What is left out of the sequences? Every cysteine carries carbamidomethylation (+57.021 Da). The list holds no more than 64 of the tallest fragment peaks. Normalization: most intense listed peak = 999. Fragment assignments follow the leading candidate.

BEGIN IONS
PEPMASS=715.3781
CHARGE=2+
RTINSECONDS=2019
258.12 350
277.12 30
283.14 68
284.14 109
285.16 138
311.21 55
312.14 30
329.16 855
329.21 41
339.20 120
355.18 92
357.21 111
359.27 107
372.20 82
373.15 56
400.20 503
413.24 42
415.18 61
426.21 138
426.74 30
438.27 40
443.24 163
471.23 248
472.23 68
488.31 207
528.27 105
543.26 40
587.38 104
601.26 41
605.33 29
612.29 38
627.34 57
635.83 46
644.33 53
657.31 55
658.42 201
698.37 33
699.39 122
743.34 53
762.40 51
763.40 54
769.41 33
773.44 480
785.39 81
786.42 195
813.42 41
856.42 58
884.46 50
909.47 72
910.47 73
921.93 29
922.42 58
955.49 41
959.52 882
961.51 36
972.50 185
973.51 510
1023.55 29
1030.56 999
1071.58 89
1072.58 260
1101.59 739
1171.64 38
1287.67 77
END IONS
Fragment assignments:
y3 +LVK: 359.27
y4 +E: 488.31
y6 +AV: 658.42
y7 +D: 773.44
y8 +W: 959.52
y9 +A: 1030.56
y10 +A: 1101.59
y11 +W: 1287.67
b3 +AAW: 329.16
b4 +A: 400.20
b5 +A: 471.23
b6 +W: 657.31
y11-NH3 2+: 635.83
a4: 372.20
a5: 443.24
int(AW): 258.12
int(AWD): 373.15
int(AVEL): 413.24
Leading candidate: AAWAAWDAVELVK
ID confidence: confident, 99%
Theoretical neutral mass: 1428.7402 Da
Bond coverage: 8 of 12
Protein match: S-formylglutathione hydrolase (fghA, Q1CWL7)
Protein positions: 194-206
Probable second peptide in the scan: VGTVVWSPLGWAR (2+), giving b4 357.21, y6 699.39, y7 786.42, y8 972.50, y9 1071.58

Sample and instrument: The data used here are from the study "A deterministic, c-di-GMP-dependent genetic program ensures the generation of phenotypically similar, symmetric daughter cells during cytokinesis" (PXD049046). Origin (species): Myxococcus xanthus. Experimental condition: material: cells; treatment: biotin 100 µM and cephalexin 35 µg/ml; time: 4 h; medium: 1% CTT liquid medium; extract: streptavidin enrichment of biotinylated proteins, on-bead tryptic digest. Enzymatic digestion was performed using trypsin. How were the spectra acquired? On Orbitrap Exploris 480, using HCD.